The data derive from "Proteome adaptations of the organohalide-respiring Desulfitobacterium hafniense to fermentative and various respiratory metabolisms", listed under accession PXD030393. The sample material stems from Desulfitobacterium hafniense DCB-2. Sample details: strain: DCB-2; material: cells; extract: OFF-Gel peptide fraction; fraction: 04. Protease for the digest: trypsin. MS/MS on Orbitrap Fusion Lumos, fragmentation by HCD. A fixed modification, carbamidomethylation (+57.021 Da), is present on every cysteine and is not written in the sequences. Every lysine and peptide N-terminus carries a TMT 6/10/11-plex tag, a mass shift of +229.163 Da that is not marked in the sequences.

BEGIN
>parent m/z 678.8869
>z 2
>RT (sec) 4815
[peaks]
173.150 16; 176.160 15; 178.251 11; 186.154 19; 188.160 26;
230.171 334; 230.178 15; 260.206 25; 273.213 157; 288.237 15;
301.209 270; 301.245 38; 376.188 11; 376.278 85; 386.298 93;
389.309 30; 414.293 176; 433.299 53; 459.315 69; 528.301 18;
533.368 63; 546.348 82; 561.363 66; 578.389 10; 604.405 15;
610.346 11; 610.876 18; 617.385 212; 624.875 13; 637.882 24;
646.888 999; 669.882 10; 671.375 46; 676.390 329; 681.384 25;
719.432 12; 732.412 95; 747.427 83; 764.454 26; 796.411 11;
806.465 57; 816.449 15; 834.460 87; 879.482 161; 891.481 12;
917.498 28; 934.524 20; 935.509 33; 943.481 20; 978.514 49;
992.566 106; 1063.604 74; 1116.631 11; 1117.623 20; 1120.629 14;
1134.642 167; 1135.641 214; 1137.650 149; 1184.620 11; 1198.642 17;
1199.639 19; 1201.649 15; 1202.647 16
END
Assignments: 376.278 -> y1 | 610.346 -> y3 | 681.384 -> y4 | 796.411 -> y5 | 943.481 -> y6 | 301.209 -> b1 | 414.293 -> b2 | 561.363 -> b3 | 676.390 -> b4 | 747.427 -> b5 | 834.460 -> b6 | 459.315 -> y2-CH4SO | 546.348 -> y3-CH4SO | 617.385 -> y4-CH4SO | 732.412 -> y5-CH4SO | 879.482 -> y6-CH4SO | 992.566 -> y7-CH4SO | 816.449 -> b6-H2O | 917.498 -> b7-CH4SO | 273.213 -> a1 | 386.298 -> a2 | 533.368 -> a3 | 719.432 -> a5 | 806.465 -> a6 | 646.888 -> prec-CH4SO 2+ | 669.882 -> prec-H2O 2+ | 376.188 -> IFD internal | 230.171 -> whole tag
First choice: AIFDASM[Oxidation]K (0.99)
Mods: oxidation on M7; Elemental formula: C55[13C]8H103N11[15N]2O17S; Explained intensity: 74%; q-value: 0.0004; Protein: Peptidoglycan-binding LysM (Dhaf_2273, B8FSU3); Position in protein: 29-36; Precursor neutral mass: 1355.759 Da; Order not fixed by the main ion series: none